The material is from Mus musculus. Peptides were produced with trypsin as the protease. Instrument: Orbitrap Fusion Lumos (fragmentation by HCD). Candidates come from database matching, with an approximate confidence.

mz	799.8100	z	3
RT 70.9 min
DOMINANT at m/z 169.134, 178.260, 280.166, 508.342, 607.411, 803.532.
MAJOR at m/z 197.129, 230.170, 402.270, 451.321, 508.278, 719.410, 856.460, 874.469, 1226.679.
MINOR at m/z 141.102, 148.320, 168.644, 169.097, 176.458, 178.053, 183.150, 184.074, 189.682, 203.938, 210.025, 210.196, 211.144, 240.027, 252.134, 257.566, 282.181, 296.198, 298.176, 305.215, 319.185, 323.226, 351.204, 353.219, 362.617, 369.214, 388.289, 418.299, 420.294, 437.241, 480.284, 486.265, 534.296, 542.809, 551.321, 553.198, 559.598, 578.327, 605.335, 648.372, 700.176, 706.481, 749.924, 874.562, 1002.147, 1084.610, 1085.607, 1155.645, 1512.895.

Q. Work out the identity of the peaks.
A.
- 141.102: a(2)
- 169.097: b(2)
- 169.134: int(PV-CO)
- 183.150: int(PI-CO)
- 197.129: int(PV)
- 211.144: int(PI)
- 280.166: int(PVT-H2O)
- 282.181: int(PIA)
- 296.198: int(PVV)
- 298.176: int(PVT)
- 305.215: whole tag
- 353.219: int(PIAA)
- 369.214: int(APVT)
- 402.270: y(5)²⁺
- 437.241: int(PPIE)
- 451.321: y(1)
- 480.284: a(5)
- 508.278: b(5)
- 508.342: y(2)
- 534.296: int(PPIEP)
- 551.321: int(PTPIAA)
- 605.335: b(6)
- 607.411: y(3)
- 706.481: y(4)
- 803.532: y(5)
- 856.460: b(9)-H2O
- 874.469: b(9)
- 1084.610: b(11)
- 1085.607: b(11) iso1
- 1155.645: b(12)
- 1226.679: b(13)

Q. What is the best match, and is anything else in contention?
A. APPIEPAPTPIAAPVTAPVVGK[+304.2071], probability 98%

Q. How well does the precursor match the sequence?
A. Error in ppm: +3.2 (calculated m/z 799.8074).

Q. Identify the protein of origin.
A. Titin (Ttn, A2ASS6), residues 12824 to 12845.

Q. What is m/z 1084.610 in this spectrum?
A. m/z 1084.610 is b(11): the first 11 residues (APPIEPAPTPI), charge 1+.